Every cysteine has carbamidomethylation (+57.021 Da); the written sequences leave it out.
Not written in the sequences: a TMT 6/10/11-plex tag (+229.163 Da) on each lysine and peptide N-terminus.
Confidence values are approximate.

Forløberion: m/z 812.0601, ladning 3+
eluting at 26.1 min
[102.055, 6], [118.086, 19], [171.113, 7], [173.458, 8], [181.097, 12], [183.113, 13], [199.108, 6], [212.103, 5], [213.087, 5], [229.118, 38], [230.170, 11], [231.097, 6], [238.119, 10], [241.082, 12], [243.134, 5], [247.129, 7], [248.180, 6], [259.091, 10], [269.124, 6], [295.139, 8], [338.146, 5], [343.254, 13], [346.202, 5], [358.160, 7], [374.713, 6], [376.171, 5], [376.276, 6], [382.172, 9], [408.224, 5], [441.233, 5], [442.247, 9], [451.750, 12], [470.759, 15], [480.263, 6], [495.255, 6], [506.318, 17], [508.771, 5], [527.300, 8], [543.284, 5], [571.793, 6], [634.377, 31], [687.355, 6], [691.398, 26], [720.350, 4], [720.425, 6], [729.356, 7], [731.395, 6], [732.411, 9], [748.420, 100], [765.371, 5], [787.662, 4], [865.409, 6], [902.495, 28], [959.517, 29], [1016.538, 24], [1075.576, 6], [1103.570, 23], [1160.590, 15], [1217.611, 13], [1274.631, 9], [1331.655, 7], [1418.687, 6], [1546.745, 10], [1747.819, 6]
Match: LYQGGPGGGSGGGGSGASGGPTIEEV
Confidence: firm
Modifications: only the fixed ones; Calculated monoisotopic mass: 2433.1611 Da; Precursor mass error: -1.1 ppm; Share of listed intensity explained: 74%; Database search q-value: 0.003; Protein match: Heat shock-related 70 kDa protein 2 (HSPA2, P54652); Protein positions: 613-638; Organism: Homo sapiens
What each peak is: 118.086 (y1), 247.129 (y2), 376.171 (y3), 687.355 (y6), 343.254 (b1), 506.318 (b2), 634.377 (b3), 691.398 (b4), 748.420 (b5), 902.495 (b7), 959.517 (b8), 1016.538 (b9), 1103.570 (b10), 1160.590 (b11), 1217.611 (b12), 1274.631 (b13), 1331.655 (b14), 1418.687 (b15), 1546.745 (b17), 1747.819 (b20), 229.118 (y2-18), 358.160 (y3-18), 731.395 (b5-17), 720.425 (a5), 1075.576 (a10), 171.113 (internal PT-28), 181.097 (internal PT-18), 199.108 (internal PT), 212.103 (internal GGP), 231.097 (internal EE-28), 241.082 (internal EE-18), 243.134 (internal IE), 259.091 (internal EE), 269.124 (internal GGPG), 441.233 (internal PTIE), 102.055 (Imm-E), 230.170 (whole tag)

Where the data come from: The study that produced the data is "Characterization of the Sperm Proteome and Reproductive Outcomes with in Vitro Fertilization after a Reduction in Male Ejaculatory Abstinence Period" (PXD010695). Taxonomy: Homo sapiens. The protein sample was treated with trypsin for digestion. Instrument: Orbitrap Fusion, HCD.